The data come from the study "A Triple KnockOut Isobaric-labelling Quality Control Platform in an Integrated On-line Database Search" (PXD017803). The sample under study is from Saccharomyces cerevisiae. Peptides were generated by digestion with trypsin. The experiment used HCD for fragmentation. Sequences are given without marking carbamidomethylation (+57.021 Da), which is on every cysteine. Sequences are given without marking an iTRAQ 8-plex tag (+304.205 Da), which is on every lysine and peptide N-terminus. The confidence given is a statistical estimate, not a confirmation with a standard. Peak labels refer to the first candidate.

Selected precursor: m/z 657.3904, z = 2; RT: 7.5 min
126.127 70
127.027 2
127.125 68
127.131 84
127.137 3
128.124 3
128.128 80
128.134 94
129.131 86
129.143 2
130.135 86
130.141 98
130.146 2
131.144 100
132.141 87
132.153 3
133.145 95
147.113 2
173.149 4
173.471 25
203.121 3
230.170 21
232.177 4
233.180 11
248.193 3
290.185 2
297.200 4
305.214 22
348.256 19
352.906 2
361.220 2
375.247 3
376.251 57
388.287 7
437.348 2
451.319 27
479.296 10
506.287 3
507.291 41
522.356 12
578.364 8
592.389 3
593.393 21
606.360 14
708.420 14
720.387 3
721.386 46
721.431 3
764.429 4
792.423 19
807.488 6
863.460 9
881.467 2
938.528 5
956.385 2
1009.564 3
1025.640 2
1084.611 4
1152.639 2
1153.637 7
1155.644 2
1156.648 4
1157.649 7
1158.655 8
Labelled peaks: y1 (451.319), y2 (522.356), y3 (593.393), y4 (708.420), y5 (807.488), y6 (938.528), b1 (376.251), b2 (507.291), b3 (606.360), b4 (721.386), b5 (792.423), b6 (863.460), a1 (348.256), a2 (479.296), a3 (578.364), a5 (764.429), whole tag (305.214)
Rank 1: AMVDAAK
Assignment confidence: 99%
Mods: only the fixed ones
Formula: C43[13C]14H100N14[15N]2O16S
Calculated monoisotopic mass: 1312.7634 Da
Intensity explained: 23%
Bonds covered: 6 of 6
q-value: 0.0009
Neutral mass: 1312.766 Da